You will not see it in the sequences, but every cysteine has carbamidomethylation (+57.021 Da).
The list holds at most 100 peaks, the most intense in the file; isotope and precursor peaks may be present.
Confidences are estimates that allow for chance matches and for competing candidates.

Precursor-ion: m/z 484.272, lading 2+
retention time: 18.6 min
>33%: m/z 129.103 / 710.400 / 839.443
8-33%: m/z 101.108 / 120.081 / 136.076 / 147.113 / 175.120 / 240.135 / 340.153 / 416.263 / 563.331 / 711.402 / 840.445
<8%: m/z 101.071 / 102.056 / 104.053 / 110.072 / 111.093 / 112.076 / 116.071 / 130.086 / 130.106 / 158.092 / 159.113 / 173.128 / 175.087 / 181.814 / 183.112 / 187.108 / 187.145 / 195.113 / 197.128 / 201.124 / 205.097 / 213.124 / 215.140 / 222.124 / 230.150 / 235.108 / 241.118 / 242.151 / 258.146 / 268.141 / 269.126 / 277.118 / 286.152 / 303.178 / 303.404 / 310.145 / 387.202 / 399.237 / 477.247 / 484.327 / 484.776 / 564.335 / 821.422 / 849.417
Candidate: KEFFLQR [very strong]
Chemical formula: C46H70N12O11; Monoisotopic mass: 966.5287 Da; Intensity explained: 53%; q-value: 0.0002; Organism: Homo sapiens; Measured neutral mass: 966.529 Da
Ion assignments:
101.071  immonium Q
101.108  a1
102.056  immonium E
120.081  immonium F
158.092  y1-NH3
175.120  y1
230.150  a2
240.135  b2-H2O
241.118  b2-NH3
242.151  int. LQ
258.146  b2
277.118  int. EF
286.152  y2-NH3
303.178  y2
387.202  b3-H2O
399.237  y3-NH3
416.263  y3
563.331  y4
564.335  y4 isotope
710.400  y5
711.402  y5 isotope
839.443  y6
840.445  y6 isotope

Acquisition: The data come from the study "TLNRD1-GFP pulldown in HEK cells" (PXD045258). The biological source of the sample is Homo sapiens. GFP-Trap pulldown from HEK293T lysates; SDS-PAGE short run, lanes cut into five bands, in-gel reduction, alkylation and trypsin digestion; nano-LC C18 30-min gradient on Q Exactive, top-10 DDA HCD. Recorded for this sample: strain: HEK293T; material: cell lysate; genotype: transient expression of GFP; treatment: GFP bait (control); medium: DMEM with 10% fetal bovine serum; extract: GFP-Trap pulldown. The digestion used trypsin. Peptides were fragmented with HCD and the spectra were recorded on Orbitrap Fusion Lumos.